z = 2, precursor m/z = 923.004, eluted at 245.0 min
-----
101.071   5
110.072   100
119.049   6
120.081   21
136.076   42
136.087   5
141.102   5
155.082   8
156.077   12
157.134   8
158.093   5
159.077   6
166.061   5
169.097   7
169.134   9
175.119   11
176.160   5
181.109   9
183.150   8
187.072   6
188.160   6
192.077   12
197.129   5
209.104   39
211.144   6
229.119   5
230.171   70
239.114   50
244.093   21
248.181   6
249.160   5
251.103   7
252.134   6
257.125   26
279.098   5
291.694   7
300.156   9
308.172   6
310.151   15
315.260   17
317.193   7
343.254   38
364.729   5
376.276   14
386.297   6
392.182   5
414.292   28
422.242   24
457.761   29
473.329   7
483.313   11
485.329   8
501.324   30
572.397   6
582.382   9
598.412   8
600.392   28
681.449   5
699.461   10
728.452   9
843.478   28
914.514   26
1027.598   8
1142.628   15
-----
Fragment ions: y2 +HT = 257.125, b1 +[TMT6plex]-L = 343.254, b3 +GT = 501.324, b4 +V = 600.392, b5 +Q = 728.452, b6 +D = 843.478, b7 +A = 914.514, b8 +I = 1027.598, b9 +D = 1142.628, y2-H2O = 239.114, y3-H2O = 310.151, b3-H2O = 483.313, b4-H2O = 582.382, a1 = 315.260, a3 = 473.329, a4 = 572.397, int GT = 159.077, int AH-CO = 181.109, int DA = 187.072, int AH = 209.104, int ID = 229.119, int QD = 244.093, int DY-CO = 251.103, int DY = 279.098, int DAI = 300.156, int VAH = 308.172, int IDY = 392.182, immonium Q = 101.071, immonium H = 110.072, immonium Y = 136.076, whole tag = 230.171
Best match: [TMT6plex]-LGTVQDAIDYIVAHT
Probability: 99%
Mods: a TMT 6/10/11-plex tag on the N-terminus
Theoretical neutral mass: 1843.9883 Da
Intensity explained: 68%
Bond coverage: 9 of 14
Order taken from the database: G2-T3, Y10-A13, H14-T15

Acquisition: The digestion used trypsin. The fragmentation method was HCD, and the measurements were made on Q Exactive HF.